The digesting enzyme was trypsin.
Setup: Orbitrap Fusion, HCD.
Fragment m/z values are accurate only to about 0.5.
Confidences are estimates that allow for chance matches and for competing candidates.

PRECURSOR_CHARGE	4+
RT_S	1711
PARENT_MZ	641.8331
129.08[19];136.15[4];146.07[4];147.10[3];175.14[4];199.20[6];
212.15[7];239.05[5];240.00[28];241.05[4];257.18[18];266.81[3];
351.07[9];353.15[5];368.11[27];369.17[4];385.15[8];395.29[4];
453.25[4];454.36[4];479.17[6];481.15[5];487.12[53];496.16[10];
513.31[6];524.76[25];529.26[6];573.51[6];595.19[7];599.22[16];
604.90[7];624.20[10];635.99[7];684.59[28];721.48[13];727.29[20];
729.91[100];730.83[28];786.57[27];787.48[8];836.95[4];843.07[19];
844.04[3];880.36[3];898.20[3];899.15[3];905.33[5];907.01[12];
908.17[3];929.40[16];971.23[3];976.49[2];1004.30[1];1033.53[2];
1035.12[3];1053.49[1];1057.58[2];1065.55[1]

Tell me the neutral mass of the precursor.
2563.303 Da, the result of (m/z minus 1.00728) times 4.

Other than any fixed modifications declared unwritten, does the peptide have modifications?
Yes (cyclisation to pyroglutamate on the N-terminus).

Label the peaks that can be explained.
729.91,y_12 2+
487.12,y_12 3+
240.00,b_2
368.11,b_3
786.57,y_13 2+
524.76,y_13 3+
843.07,y_14 2+
907.01,y_15 2+
624.20,b_5
496.16,b_4
351.07,b_3-NH3
212.15,a_2
479.17,b_4-NH3
905.33,y_7
369.17,b_3 iso1
395.29,y_3
136.15,immonium Y
453.25,y_7 2+
175.14,y_1
971.23,y_16 2+
266.81,y_4 2+
880.36,b_7
1035.12,y_17 2+
976.49,b_8-NH3
1033.53,y_8

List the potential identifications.
(-17.03)-QQQQQQQILPGDRKPLYHYGR 99%

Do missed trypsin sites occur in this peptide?
Yes; the enzyme missed 1, after R13.

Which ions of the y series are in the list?
y1, y3, y4, y7, y8, y12, y13, y14, y15, y16 and y17.

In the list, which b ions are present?
b2, b3, b4, b5 and b7.